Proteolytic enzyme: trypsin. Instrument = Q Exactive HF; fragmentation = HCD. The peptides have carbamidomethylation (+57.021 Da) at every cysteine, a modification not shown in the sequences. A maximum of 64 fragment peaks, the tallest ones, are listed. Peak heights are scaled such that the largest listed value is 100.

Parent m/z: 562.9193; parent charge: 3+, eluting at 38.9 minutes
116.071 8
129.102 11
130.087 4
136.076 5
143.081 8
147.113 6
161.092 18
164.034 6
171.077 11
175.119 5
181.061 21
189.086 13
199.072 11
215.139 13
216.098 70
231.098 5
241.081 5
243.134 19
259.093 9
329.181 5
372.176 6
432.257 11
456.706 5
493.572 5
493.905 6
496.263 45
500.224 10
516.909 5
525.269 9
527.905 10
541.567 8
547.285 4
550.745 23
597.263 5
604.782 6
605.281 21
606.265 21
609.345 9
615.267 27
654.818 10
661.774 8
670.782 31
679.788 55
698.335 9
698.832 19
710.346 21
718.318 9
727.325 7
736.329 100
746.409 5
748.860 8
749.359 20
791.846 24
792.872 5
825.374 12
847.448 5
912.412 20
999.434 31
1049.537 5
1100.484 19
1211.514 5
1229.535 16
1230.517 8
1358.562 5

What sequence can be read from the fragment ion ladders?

Given a precursor m/z of 562.9193 and a charge of 3+, the neutral mass equals 1685.736 Da.

y fragments, read from the C-terminus, starting with one water and one proton (19.018):
y1 147.113: +128.095 = K
y3 432.257: +285.144 = possibly E + R, or V + W
y4 547.285: +115.028 = D
y5 710.346: +163.061 = Y
y6 825.374: +115.028 = D
y7 912.412: +87.038 = S
y8 999.434: +87.022 = S
y9 1100.484: +101.050 = T
y10 1229.535: +129.051 = E
y11 1358.562: +129.027 = E
From the final y ion to the full peptide (MH+): 328.18 = an unresolved gap

b ions in order from the N-terminus, measured from a proton (1.007):
b2 216.098: +215.091 = possibly N + T, or Q + S
b3 329.181: +113.083 = L/I

Reading, N- to C-terminus: {215.091}LEETSSDYD{285.144}K (unresolved stretches are given as masses). Leu and Ile weigh the same, so both are written L.

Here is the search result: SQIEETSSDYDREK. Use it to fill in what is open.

SQ accounts for the 215.091 gap (calc. 215.091).
RE accounts for the 285.144 gap (calc. 285.144).
The whole peptide comes to 1685.738 Da, against 1685.736 measured.

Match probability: 99%
Identified fragments: y1 at 147.113 | y3 at 432.257 | y4 at 547.285 | y5 at 710.346 | y6 at 825.374 | y7 at 912.412 | y7(2+) at 456.706 | y8 at 999.434 | y8(2+) at 500.224 | y9 at 1100.484 | y9(2+) at 550.745 | y10 at 1229.535 | y10(2+) at 615.267 | y11 at 1358.562 | y11(2+) at 679.788 | y12(2+) at 736.329 | b2 at 216.098 | b3 at 329.181 | y1-H2O at 129.102 | y1-NH3 at 130.087 | y10-H2O at 1211.514 | y10-H2O(2+) at 606.265 | y11-H2O(2+) at 670.782 | y12-H2O(2+) at 727.325 | y13-NH3(2+) at 791.846 | b2-NH3 at 199.072 | int(TS-CO) at 161.092 | int(TS-H2O) at 171.077 | int(TS) at 189.086 | int(IE-CO) at 215.139 | int(ET) at 231.098 | int(EE-H2O) at 241.081 | int(IE) at 243.134 | int(EE) at 259.093 | int(IEE) at 372.176 | imm Y at 136.076